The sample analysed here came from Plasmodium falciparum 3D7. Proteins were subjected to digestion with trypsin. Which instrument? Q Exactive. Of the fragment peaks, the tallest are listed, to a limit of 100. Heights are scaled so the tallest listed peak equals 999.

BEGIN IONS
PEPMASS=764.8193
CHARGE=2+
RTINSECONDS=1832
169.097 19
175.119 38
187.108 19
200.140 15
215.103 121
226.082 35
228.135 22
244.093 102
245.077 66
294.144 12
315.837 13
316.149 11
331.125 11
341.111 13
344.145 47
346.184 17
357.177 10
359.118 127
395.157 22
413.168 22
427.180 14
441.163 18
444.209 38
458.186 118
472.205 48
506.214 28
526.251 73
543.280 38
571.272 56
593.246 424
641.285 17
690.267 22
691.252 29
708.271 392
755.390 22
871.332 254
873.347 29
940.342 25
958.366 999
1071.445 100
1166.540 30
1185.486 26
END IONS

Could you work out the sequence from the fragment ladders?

The precursor has m/z 764.8193 and charge 2+, which gives a neutral mass of 1527.624 Da.

Starting from water plus a proton (19.018), the y series reads from the C-terminus:
y1 175.119: +156.101 = R
y3 346.184: +171.065 = maybe G + N; order not shown
y4 506.214: +160.030 = C(+57.02)
y5 593.246: +87.032 = S
y6 708.271: +115.025 = tentatively D
y7 871.332: +163.061 = Y
y8 958.366: +87.034 = S
y9 1071.445: +113.079 = L/I
y10 1185.486: +114.041 = N
Last y ion to whole peptide (MH+): 343.15 = residues not identified by this step

b ions, from the N-terminus, starting at a proton (1.007):
b2 215.103: +214.096 = maybe D + V; order not shown
b3 344.145: +129.042 = E
b4 458.186: +114.041 = N
b5 571.272: +113.086 = L/I

Combined: [214.096 Da]ENLSY[115.025 Da]SC(cam)[171.065 Da]R. These steps give only the mass of each gap. L stands for leucine or isoleucine, which have the same mass.

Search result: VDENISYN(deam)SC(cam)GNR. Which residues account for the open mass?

VD accounts for the 214.096 gap (calc. 214.095).
N(deam) accounts for the 115.025 gap (calc. 115.027).
GN accounts for the 171.065 gap (calc. 171.064).
The whole peptide comes to 1527.626 Da, against 1527.624 measured.

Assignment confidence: near certain, 99%
Marked peaks:
y1	175.119
a2	187.108
int. NI-CO	200.140
b2	215.103
int. EN-H2O	226.082
int. NI	228.135
int. EN	244.093
int. DE	245.077
a3	316.149
int. DEN-H2O	341.111
b3	344.145
y3	346.184
int. ENI	357.177
int. DEN	359.118
b4-NH3	441.163
int. ENIS	444.209
b4	458.186
int. DENI	472.205
y4	506.214
a5	543.280
b5	571.272
y5	593.246
b6-NH3	641.285
y6-H2O	690.267
y6-NH3	691.252
y6	708.271
y7	871.332
y8-H2O	940.342
y8	958.366
y9	1071.445
y10	1185.486